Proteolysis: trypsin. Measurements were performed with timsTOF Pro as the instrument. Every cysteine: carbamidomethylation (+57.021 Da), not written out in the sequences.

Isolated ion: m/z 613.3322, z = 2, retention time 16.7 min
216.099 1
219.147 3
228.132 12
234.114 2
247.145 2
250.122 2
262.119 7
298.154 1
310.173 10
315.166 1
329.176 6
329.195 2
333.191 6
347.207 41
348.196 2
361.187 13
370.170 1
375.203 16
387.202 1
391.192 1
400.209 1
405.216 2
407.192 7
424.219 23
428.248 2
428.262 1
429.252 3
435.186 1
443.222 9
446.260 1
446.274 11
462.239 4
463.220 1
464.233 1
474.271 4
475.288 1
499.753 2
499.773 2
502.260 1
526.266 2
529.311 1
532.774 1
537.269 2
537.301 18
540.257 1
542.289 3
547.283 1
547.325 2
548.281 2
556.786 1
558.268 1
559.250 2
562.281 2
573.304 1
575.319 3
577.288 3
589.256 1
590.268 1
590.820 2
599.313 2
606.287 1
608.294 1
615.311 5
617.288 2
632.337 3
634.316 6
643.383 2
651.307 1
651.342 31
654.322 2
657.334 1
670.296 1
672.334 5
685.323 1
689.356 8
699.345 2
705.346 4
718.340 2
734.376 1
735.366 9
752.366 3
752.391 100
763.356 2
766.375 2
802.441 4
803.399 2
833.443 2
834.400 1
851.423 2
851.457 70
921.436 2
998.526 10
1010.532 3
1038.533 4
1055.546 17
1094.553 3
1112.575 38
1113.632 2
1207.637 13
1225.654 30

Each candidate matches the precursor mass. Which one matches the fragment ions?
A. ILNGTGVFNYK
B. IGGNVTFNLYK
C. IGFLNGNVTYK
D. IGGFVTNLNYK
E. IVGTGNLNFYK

Option: D; peptide: IGGFVTNLNYK.

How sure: 0.99
Explained peaks:
752.391 → y6
851.457 → y7
347.207 → a4
1112.575 → y10
651.342 → y5
1225.654 → precursor
424.219 → y3
537.301 → y4
1055.546 → y9
375.203 → b4
361.187 → int(GGFV)
228.132 → b3
446.274 → a5
310.173 → y2
998.526 → y8
735.366 → y6-NH3
443.222 → int(TNLN)
689.356 → b7
262.119 → int(GGF)
407.192 → y3-NH3
634.316 → y5-NH3
672.334 → b7-NH3
1038.533 → y9-NH3
474.271 → b5
802.441 → b8
1094.553 → y10-H2O
575.319 → b6
219.147 → int(FV-CO)
833.443 → y7-H2O
547.325 → a6
499.773 → y8^2
428.248 → int(VTNL)
247.145 → int(FV)
548.281 → y10-NH3^2
556.786 → y10^2
734.376 → y6-H2O
315.166 → int(VTN)